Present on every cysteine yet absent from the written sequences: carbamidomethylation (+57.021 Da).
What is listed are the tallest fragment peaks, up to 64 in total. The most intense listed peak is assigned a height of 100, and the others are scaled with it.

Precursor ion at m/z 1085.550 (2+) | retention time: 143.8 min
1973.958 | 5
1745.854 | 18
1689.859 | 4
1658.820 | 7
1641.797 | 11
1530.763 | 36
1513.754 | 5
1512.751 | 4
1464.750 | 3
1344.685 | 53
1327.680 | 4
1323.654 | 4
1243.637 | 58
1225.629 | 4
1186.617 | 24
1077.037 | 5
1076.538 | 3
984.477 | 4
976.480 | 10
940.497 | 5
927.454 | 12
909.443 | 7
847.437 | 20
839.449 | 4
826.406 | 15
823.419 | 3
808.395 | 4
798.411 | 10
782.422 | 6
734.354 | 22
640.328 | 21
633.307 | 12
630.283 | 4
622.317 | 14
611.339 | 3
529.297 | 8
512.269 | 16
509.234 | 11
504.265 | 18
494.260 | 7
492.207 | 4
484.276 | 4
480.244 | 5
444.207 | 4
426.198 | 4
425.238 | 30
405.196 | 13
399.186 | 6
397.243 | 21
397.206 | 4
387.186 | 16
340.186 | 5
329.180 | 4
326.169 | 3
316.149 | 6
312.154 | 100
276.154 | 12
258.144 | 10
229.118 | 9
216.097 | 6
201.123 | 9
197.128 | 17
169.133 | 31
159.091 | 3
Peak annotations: {"y2 +EK": 276.154, "y3 +E": 405.196, "y4 +V": 504.265, "y5 +E": 633.307, "y6 +T": 734.354, "y7 +L": 847.437, "y8 +E": 976.480, "y10 +PL": 1186.617, "y11 +G": 1243.637, "y11²⁺": 622.317, "y12 +T": 1344.685, "y13 +W": 1530.763, "y14 +Q": 1658.820, "y15 +S": 1745.854, "y17 +DL": 1973.958, "b2 +PV": 197.128, "b3 +D": 312.154, "b4 +L": 425.238, "b5 +S": 512.269, "b6 +Q": 640.328, "b7 +W": 826.406, "b8 +T": 927.454, "b9 +G": 984.477, "b12 +PLE": 1323.654, "y2-H2O": 258.144, "y3-H2O": 387.186, "y11-H2O": 1225.629, "y13-H2O": 1512.751, "y14-NH3": 1641.797, "b5-H2O": 494.260, "b7-H2O": 808.395, "b8-H2O": 909.443, "a2": 169.133, "a4": 397.243, "a5": 484.276, "a7": 798.411, "precursor-H2O²⁺": 1076.538, "precursor-NH3²⁺": 1077.037, "internal LS": 201.123, "internal SQ": 216.097, "internal DL": 229.118, "internal DLS": 316.149, "internal LSQ": 329.180, "internal PLE": 340.186, "internal GPLE": 397.206, "internal DLSQ": 444.207, "imm W": 159.091, "y13-H2O M+1": 1513.754}
First choice: PVDLSQWTGPLELTEVEEK
Confidence: 99%
Modifications: none
Theoretical neutral mass: 2169.0841 Da
Share of listed intensity explained: 90%
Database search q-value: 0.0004
Protein match: Phosphatidylethanolamine binding protein 1 (pebp1, A0A671XG20)
Location: 2-20
Organism: Sparus aurata
Precursor neutral mass: 2169.085 Da
Stretches of unproven order: P1-V2, P10-L11, E18-K19

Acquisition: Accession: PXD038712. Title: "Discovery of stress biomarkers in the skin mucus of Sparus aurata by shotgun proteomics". Organism(s): Sparus aurata. Experimental condition: material: skin mucus; treatment: repeated net-handling. The digest was prepared with trypsin. Acquisition instrument: Q Exactive.